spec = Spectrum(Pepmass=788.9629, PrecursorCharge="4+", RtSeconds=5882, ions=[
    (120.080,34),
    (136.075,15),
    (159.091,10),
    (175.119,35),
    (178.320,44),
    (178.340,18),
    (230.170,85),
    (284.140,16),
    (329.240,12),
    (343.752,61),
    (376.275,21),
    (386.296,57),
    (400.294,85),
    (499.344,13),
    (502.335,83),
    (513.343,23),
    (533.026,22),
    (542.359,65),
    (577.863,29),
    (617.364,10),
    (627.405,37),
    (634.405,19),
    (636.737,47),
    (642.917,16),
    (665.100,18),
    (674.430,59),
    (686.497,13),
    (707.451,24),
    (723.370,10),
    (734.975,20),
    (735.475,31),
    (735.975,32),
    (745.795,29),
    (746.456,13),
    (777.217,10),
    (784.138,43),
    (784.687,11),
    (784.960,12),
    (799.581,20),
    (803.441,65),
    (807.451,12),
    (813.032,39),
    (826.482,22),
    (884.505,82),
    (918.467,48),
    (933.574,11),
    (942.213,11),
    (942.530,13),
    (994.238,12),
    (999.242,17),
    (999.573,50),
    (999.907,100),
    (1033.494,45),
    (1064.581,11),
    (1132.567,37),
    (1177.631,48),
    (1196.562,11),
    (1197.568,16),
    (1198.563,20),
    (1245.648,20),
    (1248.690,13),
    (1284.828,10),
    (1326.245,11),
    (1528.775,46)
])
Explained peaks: y(1) 175.119 | y(4) 502.335 | y(5) 617.364 | y(6) 803.441 | y(7) 918.467 | y(8) 1033.494 | y(9) 1132.567 | y(10) 1245.648 | y(12) 1528.775 | y(15)^2 1064.581 | y(17)^2 1177.631 | y(19)^3 942.213 | b(1) 329.240 | b(2) 686.497 | b(2)^2 343.752 | b(3) 799.581 | b(3)^2 400.294 | b(5)^2 513.343 | b(6)^2 577.863 | b(7)^2 634.405 | b(8)^2 813.032 | b(8)^3 542.359 | b(10)^3 636.737 | b(11)^3 674.430 | b(12)^3 707.451 | b(13)^3 745.795 | b(14)^3 784.138 | b(16)^2 1326.245 | b(16)^3 884.505 | int PW 284.140 | int PEELK(+229.16) 826.482 | Imm-W 159.091 | whole tag 230.170
Interpretation: (+229.16)-VK(+229.16)IPEELK(+229.16)PWLVDDWDLITR (prob. 99%)
Mods: a TMT 6/10/11-plex tag on the N-terminus, a TMT 6/10/11-plex tag on K2 and a TMT 6/10/11-plex tag on K8; Elemental formula: C140[13C]12H241N30[15N]3O38; Backbone bonds with an ion: 15 of 19; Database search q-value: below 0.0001; Protein match: Mortality factor 4-like protein 1 (MORF4L1, Q9UBU8); Taxon: Homo sapiens; Observed mass: 3151.822 Da; Order taken from the database: P4-E5, P9-W10, L17-T19

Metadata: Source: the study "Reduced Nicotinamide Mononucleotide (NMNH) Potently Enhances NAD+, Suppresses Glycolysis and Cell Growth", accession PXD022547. Derived from Homo sapiens. Recorded for this sample: material: cultured cells. Digestion protease: trypsin. Mass spectrometer: Orbitrap Fusion Lumos. Fragmentation method: HCD.